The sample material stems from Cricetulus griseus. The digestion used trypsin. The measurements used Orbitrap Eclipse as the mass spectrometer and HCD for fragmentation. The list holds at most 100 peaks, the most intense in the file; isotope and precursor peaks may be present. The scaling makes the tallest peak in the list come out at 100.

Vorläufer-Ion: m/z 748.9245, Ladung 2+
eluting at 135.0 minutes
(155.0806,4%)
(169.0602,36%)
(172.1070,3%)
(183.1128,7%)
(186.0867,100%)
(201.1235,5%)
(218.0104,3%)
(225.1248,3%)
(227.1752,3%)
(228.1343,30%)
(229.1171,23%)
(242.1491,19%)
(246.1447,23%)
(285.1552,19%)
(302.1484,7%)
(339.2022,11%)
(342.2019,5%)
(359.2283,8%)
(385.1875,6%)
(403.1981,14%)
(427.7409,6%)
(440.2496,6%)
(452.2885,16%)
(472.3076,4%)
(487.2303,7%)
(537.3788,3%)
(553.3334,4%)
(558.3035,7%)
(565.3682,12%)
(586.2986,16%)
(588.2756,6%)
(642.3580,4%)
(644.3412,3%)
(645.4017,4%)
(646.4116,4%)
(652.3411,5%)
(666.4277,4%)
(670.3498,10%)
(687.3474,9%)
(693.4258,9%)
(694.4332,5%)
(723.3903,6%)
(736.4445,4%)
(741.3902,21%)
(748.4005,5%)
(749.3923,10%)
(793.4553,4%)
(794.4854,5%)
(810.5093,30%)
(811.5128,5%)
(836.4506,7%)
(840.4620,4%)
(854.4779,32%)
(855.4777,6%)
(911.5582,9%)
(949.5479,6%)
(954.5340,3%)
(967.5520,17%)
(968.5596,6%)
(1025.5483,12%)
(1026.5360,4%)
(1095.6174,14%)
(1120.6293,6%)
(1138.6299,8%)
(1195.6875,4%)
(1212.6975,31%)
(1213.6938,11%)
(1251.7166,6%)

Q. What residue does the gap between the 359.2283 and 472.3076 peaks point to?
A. The peaks are 113.0793 apart, matching leucine or isoleucine (L/I) with residue mass 113.0841.

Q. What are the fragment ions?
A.
186.0867	b2
169.0602	b2-NH3
1212.6975	y12
810.5093	y8
228.1343	y2-H2O
229.1171	y2-NH3
246.1447	y2
285.1552	b3
242.1491	LQ internal
452.2885	PGLAI internal
586.2986	b6
403.1981	PGFT internal
1025.5483	b11
565.3682	PGLAIL internal
339.2022	PGLA internal
1213.6938	y12 M+1
911.5582	y9
687.3474	b7
1138.6299	b12
359.2283	y3
302.1484	PGF internal
558.3035	a6
1251.7166	b13
1120.6293	b12-H2O
342.2019	y3-NH3
811.5128	y8 M+1
1195.6875	y12-NH3
472.3076	y4
155.0806	PG internal
227.1752	IL internal

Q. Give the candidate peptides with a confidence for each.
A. GQVPGFTPGLAILQV
Probability: 99%

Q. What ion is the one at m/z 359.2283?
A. That peak, m/z 359.2283, is y3: the last 3 residues (LQV), charge 1+.